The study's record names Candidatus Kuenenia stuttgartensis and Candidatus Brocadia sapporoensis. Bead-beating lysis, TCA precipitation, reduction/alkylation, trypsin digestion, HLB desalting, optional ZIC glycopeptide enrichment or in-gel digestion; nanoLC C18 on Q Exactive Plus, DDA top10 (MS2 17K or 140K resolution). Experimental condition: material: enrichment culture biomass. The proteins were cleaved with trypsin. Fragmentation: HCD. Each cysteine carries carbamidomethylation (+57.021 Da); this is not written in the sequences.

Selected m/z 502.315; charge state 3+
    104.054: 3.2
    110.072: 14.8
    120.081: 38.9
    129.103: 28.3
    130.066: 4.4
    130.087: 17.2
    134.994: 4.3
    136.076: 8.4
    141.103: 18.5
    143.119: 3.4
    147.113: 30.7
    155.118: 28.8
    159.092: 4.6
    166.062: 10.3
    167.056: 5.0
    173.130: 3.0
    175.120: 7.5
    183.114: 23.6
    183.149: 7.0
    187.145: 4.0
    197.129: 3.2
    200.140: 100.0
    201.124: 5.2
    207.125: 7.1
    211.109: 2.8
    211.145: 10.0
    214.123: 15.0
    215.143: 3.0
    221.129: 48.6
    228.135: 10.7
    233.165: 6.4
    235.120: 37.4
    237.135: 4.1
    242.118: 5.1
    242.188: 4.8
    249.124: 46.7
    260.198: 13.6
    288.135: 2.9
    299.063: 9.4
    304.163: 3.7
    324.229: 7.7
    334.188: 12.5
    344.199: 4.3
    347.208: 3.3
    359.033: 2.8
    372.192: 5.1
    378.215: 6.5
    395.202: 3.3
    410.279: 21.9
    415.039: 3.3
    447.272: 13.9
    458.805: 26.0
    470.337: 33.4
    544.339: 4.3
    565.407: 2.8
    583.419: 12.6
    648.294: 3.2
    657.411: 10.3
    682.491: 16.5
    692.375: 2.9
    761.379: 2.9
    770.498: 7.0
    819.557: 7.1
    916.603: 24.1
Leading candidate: NITFIPHVLPLLK
ID confidence: confident, 99%
Other contenders: none
Chemical formula: C74H121N17O16 | Matched intensity: 73% | Cleavages seen: 9 of 12 | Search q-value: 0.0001 | Source protein: Exported protein (KsCSTR_42090, Q1PXH4) | Location: 80-92 | Observed mass: 1503.923 Da
Identified fragments: 110.07 (immonium H), 120.08 (immonium F), 129.10 (y1-H2O), 130.09 (y1-NH3), 147.11 (y1), 183.15 (internal IP-CO), 187.15 (y3^2+), 200.14 (a2), 207.13 (internal PH-CO), 211.11 (b2-NH3), 211.15 (internal IP), 221.13 (internal TF-CO), 228.14 (b2), 235.12 (internal PH), 237.14 (internal HV), 242.19 (y2-H2O), 249.12 (internal TF), 260.20 (y2), 324.23 (internal LPL), 334.19 (internal PHV), 410.28 (y7^2+), 447.27 (internal IPHV), 458.81 (y8^2+), 470.34 (y4), 583.42 (y5), 657.41 (internal PHVLPL), 682.49 (y6), 819.56 (y7), 916.60 (y8)